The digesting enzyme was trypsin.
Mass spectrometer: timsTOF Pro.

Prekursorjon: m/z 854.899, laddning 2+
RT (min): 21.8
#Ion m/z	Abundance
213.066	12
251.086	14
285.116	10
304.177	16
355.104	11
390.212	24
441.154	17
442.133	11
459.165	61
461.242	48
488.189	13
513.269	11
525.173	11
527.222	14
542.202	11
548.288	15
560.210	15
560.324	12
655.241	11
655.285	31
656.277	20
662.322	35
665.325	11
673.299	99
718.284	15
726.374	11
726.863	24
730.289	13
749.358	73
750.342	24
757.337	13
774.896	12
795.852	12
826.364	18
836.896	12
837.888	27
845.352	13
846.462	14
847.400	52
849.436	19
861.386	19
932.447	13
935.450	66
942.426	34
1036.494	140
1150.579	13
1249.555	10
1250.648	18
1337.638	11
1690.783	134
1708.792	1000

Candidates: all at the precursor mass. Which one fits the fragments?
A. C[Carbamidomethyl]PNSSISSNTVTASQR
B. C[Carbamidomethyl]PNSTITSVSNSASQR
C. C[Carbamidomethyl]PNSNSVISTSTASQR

B, i.e. C[Carbamidomethyl]PNSTITSVSNSASQR.

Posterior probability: 99%
Assigned peaks: 355.104 -> b3-NH3; 390.212 -> y3; 441.154 -> b4-H2O; 442.133 -> b4-NH3; 459.165 -> b4; 461.242 -> y4; 513.269 -> internal PNSTI; 542.202 -> b5-H2O; 548.288 -> y5; 560.210 -> b5; 655.285 -> b6-H2O; 656.277 -> b6-NH3; 662.322 -> y6; 673.299 -> b6; 749.358 -> y7; 774.896 -> y15++; 861.386 -> b8; 935.450 -> y9; 942.426 -> b9-H2O; 1036.494 -> y10; 1250.648 -> y12; 1708.792 -> prec